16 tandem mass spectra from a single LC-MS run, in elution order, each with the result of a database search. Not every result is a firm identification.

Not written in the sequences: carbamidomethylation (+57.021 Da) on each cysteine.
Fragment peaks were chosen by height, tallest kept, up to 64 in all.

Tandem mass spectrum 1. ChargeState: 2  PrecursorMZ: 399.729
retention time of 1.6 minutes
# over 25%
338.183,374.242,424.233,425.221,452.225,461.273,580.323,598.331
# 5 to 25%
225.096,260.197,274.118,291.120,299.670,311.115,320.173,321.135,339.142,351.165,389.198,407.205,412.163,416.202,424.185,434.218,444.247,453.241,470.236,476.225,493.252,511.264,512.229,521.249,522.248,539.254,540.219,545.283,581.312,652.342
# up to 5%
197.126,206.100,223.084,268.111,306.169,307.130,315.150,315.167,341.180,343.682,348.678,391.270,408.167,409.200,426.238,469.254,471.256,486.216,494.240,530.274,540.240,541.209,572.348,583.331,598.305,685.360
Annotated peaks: nothing assigned
Proposed peptides: no peptide assigned
Measured neutral mass: 797.443 Da

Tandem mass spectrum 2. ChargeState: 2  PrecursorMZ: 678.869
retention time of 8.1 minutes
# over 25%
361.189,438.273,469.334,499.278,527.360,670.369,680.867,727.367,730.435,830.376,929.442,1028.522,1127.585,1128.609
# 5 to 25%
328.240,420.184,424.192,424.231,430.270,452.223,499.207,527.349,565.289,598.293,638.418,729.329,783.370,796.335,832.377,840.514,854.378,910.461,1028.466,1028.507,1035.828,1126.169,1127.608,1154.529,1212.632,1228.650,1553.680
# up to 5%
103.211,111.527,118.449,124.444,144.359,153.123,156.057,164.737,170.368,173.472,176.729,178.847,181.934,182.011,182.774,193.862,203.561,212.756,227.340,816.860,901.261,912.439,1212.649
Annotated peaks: 830.376: y7, 1028.522: y9, 929.442: y8, 527.360: b5, 1127.585: y10, 670.369: precursor-NH3²⁺, 598.293: y5, 729.329: y6, 452.223: y4-NH3, 912.439: y8-NH3
Proposed peptides:
1. TKVVVTMEHNAK (0.60)
Measured neutral mass: 1355.723 Da

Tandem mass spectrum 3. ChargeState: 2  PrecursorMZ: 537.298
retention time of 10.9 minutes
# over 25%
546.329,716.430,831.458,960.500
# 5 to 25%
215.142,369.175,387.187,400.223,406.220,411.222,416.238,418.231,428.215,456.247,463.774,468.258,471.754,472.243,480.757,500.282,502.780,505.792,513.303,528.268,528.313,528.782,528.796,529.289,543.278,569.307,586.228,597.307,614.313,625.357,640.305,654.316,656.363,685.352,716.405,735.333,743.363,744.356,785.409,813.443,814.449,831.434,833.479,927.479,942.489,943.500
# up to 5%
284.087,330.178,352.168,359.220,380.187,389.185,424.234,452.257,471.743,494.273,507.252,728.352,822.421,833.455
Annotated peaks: 831.458: y8, 546.329: y5, 716.430: y7, 960.500: y9, 480.757: y9²⁺, 472.243: y9-NH3²⁺, 785.409: b7, 418.231: y4, 927.479: b9, 215.142: a2, 528.313: y5-H2O, 400.223: y4-H2O, 416.238: y8²⁺, 528.268: b5, 942.489: y9-H2O, 656.363: b6, 814.449: y8-H2O 13C, 813.443: y8-H2O, 528.782: precursor-NH3²⁺, 471.743: y9-H2O²⁺
Proposed peptides:
1. LEDGIKEAAK (0.70)
2. LEDAVKEAAK (0.25)
Measured neutral mass: 1072.581 Da

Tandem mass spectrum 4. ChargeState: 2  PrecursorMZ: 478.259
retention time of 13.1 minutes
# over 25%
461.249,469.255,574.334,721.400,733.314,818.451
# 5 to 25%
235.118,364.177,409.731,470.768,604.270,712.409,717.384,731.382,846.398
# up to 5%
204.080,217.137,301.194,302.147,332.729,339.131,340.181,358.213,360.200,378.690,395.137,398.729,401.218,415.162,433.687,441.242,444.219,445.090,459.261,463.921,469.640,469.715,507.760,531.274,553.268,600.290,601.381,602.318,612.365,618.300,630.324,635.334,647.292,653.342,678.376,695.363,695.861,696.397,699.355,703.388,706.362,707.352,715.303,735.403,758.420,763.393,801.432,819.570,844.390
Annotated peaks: 818.451: y8, 469.255: precursor-H2O²⁺, 721.400: y7, 574.334: y6, 461.249: y5, 235.118: b2, 364.177: b3-H2O, 409.731: y8²⁺, 444.219: y5-NH3, 360.200: y4, 635.334: b6-H2O, 401.218: y8-NH3²⁺, 459.261: PFLT internal, 653.342: b6, 703.388: y7-H2O, 706.362: b7-H2O, 801.432: y8-NH3, 763.393: b8-H2O, 358.213: PFL internal
Proposed peptides:
1. HPFLTGAGR (0.98)
Mods: none; Measured neutral mass: 954.503 Da

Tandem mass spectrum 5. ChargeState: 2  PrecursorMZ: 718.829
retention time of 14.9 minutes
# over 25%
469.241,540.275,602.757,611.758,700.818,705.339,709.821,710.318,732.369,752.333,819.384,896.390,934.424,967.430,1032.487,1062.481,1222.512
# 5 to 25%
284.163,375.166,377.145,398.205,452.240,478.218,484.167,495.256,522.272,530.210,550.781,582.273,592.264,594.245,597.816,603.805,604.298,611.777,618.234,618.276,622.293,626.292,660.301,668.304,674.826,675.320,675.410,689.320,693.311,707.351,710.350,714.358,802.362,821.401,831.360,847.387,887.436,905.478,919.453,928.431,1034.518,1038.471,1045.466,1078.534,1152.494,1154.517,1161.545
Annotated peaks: nothing assigned
Proposed peptides: no confident match
Measured neutral mass: 1435.643 Da

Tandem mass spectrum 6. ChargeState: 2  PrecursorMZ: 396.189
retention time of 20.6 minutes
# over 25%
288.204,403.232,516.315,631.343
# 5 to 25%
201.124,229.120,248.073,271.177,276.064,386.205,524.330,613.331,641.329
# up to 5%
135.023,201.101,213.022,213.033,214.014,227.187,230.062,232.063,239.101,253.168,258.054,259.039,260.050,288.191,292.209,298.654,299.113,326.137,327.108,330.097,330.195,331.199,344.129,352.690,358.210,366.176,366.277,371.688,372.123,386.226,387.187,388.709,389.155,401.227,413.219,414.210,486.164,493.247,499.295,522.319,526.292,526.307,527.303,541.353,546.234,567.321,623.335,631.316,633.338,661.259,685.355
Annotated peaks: 631.343: y6, 403.232: y4, 516.315: y5, 276.064: b2, 386.205: y4-NH3, 248.073: a2, 201.124: DL-CO internal, 613.331: y6-H2O, 229.120: DL internal, 258.054: b2-H2O, 387.187: precursor-H2O²⁺
Proposed peptides:
1. CDLAGQK (0.40)
Measured neutral mass: 790.363 Da

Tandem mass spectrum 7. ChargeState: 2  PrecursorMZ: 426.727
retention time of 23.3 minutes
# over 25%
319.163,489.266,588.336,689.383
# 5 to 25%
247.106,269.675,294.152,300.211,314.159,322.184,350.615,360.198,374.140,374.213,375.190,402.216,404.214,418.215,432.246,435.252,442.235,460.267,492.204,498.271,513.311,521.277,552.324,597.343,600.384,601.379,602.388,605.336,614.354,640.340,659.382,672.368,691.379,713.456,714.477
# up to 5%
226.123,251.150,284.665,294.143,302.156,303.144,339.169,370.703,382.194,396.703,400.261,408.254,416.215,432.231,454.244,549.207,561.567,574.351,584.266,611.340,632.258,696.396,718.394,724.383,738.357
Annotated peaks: 489.266: y5, 588.336: y6, 689.383: y7, 319.163: y3, 432.246: y4, 418.215: precursor-NH3²⁺, 247.106: b2-H2O
Proposed peptides:
1. YTVGLGDK (0.95)
Mods: none; Measured neutral mass: 851.439 Da

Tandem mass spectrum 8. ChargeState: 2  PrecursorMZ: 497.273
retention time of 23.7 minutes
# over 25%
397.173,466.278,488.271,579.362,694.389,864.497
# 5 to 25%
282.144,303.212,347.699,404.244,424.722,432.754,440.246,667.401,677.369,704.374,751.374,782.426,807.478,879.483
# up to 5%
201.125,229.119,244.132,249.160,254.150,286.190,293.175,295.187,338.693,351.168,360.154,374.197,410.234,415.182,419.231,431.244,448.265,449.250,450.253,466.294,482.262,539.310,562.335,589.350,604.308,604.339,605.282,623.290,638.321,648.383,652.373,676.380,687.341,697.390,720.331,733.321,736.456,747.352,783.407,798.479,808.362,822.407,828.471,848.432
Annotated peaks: 694.389: y5, 466.278: y3, 579.362: y4, 488.271: precursor-H2O²⁺, 397.173: b4-H2O, 864.497: y7, 807.478: y6, 677.369: y5-NH3, 404.244: y6²⁺, 303.212: y2, 432.754: y7²⁺, 347.699: y5²⁺, 282.144: b3-H2O, 562.335: y4-NH3, 286.190: y2-NH3, 415.182: b4, 338.693: y5-H2O²⁺, 449.250: y3-NH3, 676.380: y5-H2O, 448.265: y3-H2O, 229.119: LD internal, 201.125: LD-CO internal
Proposed peptides:
1. EGLDIYKR (0.95)
Mods: none; Measured neutral mass: 992.531 Da

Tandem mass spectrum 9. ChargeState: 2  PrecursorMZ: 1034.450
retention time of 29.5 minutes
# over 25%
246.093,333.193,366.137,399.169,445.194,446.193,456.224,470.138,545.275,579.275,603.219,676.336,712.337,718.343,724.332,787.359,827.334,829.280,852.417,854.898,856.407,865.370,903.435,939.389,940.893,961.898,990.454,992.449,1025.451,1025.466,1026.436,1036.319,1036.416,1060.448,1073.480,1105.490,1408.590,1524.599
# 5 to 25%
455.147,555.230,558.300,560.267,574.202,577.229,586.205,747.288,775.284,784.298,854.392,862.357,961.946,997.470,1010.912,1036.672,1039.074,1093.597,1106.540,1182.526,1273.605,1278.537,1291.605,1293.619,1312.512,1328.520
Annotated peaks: nothing assigned
Proposed peptides: not identified
Measured neutral mass: 2066.885 Da

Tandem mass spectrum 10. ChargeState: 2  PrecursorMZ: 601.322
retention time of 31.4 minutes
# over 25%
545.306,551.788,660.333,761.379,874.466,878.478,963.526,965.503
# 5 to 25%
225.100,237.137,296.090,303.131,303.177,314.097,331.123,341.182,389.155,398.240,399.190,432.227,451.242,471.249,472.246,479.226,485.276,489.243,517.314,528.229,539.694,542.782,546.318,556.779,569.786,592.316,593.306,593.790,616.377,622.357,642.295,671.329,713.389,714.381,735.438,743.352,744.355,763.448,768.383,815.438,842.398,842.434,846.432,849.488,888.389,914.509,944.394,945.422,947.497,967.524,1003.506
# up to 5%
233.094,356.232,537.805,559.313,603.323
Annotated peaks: 965.503: y9, 551.788: y10²⁺, 878.478: y8, 592.316: precursor-H2O²⁺, 763.448: y7, 237.137: b2, 542.782: y10-H2O²⁺, 517.314: y5, 616.377: y6, 947.497: y9-H2O
Proposed peptides:
1. VHSDFVSAAIR (0.98)
Mods: none; Measured neutral mass: 1200.629 Da

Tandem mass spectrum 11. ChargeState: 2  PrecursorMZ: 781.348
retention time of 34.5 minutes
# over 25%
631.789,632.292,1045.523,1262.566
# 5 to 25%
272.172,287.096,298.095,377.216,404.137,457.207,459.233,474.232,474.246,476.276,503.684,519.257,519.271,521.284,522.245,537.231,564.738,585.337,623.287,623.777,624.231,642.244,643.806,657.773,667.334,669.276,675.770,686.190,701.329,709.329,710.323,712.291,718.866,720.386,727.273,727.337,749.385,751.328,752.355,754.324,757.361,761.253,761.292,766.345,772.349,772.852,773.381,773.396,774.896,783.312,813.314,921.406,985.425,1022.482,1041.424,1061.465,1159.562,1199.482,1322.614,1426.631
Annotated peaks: 298.095: b2, 642.244: b5, 749.385: y6, 624.231: b5-H2O, 813.314: b7, 772.349: precursor-H2O²⁺, 1041.424: b9
Proposed peptides:
1. HCGWTGNVETSWK (0.60)
Measured neutral mass: 1560.681 Da

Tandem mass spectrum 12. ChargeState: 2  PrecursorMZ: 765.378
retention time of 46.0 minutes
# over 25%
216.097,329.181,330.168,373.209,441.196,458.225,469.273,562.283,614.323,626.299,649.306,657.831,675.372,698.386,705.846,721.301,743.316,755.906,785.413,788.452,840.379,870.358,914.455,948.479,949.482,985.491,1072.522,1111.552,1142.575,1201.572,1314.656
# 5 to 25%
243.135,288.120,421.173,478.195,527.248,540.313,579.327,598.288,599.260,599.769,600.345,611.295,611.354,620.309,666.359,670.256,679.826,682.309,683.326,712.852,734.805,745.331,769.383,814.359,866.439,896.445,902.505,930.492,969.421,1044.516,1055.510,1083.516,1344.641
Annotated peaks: nothing assigned
Proposed peptides: not identified
Measured neutral mass: 1528.741 Da

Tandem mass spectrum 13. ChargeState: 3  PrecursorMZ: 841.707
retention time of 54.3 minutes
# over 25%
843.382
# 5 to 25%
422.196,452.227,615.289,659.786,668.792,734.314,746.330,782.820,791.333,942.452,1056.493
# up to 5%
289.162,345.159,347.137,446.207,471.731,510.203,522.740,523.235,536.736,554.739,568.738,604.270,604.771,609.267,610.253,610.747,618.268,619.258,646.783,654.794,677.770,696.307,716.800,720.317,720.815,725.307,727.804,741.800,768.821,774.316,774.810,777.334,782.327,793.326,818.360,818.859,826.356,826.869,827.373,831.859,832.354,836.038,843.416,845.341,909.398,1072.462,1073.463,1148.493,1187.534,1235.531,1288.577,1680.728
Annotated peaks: nothing assigned
Proposed peptides: unidentified
Measured neutral mass: 2522.099 Da

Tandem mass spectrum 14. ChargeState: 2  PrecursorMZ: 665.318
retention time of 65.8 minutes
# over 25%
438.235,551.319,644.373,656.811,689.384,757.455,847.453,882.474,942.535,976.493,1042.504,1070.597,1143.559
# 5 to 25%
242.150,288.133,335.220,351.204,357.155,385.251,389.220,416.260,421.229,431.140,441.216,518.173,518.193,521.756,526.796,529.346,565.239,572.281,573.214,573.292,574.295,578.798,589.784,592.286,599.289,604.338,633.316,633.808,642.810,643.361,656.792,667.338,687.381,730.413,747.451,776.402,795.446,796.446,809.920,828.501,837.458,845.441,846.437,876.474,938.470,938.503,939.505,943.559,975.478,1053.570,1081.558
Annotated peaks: nothing assigned
Proposed peptides: none found
Measured neutral mass: 1328.621 Da

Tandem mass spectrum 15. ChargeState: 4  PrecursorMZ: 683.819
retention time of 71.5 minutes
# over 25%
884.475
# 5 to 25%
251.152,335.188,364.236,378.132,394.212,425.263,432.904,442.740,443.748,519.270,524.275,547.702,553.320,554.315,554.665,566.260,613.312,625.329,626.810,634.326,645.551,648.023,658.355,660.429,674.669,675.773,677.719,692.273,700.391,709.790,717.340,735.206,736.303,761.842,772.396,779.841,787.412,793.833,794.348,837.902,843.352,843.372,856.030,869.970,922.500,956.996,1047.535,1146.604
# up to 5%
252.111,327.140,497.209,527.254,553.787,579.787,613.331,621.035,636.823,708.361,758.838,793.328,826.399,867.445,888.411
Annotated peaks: nothing assigned
Proposed peptides: not identified
Measured neutral mass: 2731.247 Da

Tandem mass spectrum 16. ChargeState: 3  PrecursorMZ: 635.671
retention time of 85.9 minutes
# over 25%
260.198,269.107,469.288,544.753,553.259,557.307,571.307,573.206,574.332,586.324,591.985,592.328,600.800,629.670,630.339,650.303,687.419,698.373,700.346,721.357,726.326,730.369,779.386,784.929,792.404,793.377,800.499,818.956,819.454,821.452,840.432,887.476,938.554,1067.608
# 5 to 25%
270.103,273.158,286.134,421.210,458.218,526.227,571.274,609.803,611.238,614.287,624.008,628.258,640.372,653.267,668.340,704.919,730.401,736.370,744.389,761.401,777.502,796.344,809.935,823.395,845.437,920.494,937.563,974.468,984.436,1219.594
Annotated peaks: nothing assigned
Proposed peptides: no reliable match
Measured neutral mass: 1903.991 Da

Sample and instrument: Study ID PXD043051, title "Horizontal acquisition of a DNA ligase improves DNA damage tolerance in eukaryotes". The sample was sourced from Adineta vaga. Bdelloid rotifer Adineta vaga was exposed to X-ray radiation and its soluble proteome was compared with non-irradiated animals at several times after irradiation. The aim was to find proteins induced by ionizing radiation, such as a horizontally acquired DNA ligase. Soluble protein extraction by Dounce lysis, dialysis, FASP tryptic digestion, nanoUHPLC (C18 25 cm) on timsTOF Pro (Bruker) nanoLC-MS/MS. Sample details: material: whole animal soluble protein extract. Proteolytic enzyme: trypsin. MS instrument: timsTOF Pro.